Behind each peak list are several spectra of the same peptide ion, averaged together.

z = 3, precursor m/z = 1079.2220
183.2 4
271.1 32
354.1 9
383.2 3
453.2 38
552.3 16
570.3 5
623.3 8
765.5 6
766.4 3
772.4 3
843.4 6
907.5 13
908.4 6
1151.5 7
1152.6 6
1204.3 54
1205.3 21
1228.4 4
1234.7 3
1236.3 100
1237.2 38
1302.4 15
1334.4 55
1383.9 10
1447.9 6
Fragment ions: 271.1 b3 | 383.2 b9^2+ | 453.2 b6-NH3 | 552.3 b7-NH3 | 623.3 y5 | 765.5 b9 | 766.4 b9 isotope | 843.4 b18-H2O^2+ | 907.5 y8 | 908.4 y8 isotope | 1236.3 y23^2+ | 1334.4 y25^2+ | 1383.9 y26^2+ | 1447.9 y28^2+
Rank 1: NGVAGAVPVPPDEGGKEEVINSLVANVESM[+15.9949]IK (prob. 0.60); or anything else (prob. 0.40)

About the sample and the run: The biological source of the sample is Zea mays. The peptide ions were fragmented by HCD. The fragment scans are low resolution (about ±0.5 m/z).